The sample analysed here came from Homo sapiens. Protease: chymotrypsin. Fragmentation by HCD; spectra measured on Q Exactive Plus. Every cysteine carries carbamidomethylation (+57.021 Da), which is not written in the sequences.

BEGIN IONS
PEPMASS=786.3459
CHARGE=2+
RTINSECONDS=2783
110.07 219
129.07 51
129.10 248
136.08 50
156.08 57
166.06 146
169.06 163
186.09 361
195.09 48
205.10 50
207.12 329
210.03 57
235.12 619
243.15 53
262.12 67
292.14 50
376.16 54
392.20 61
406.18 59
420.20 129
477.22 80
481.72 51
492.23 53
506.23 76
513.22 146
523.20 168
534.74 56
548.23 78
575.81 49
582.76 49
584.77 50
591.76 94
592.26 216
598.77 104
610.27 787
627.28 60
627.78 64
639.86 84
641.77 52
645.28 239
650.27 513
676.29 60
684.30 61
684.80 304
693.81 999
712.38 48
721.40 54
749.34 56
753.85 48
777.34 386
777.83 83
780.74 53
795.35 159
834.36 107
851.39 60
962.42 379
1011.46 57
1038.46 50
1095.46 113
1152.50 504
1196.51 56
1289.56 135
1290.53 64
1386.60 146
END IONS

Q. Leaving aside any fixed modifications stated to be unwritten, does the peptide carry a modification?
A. No, nothing to report.

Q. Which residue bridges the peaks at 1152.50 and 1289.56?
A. Gap 137.06: histidine (H), residue mass 137.06.

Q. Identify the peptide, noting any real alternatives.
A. GQPHGGGWGQPHGGGW
Confidence in the match: 99%

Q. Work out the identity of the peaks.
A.
110.07	imm(H)
169.06	b2-NH3
186.09	b2
195.09	internal-HG
205.10	y1
207.12	internal-PH-CO
235.12	internal-PH
262.12	y2
292.14	internal-PHG
376.16	y4
392.20	a4
406.18	internal-PHGGG
420.20	b4
477.22	b5
481.72	b10^2+
513.22	y5
592.26	internal-PHGGGW
598.77	b12^2+
610.27	y6
627.28	b13^2+
627.78	b13^2+ isotope
645.28	y13^2+
684.30	b15^2+
693.81	y14^2+
777.34	b8
777.83	precursor-NH3^2+
795.35	y8
834.36	b9
962.42	b10
1038.46	y10
1095.46	y11
1152.50	y12
1289.56	y13
1386.60	y14

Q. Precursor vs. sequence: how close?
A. Calc. m/z 786.3480, error -2.6 ppm.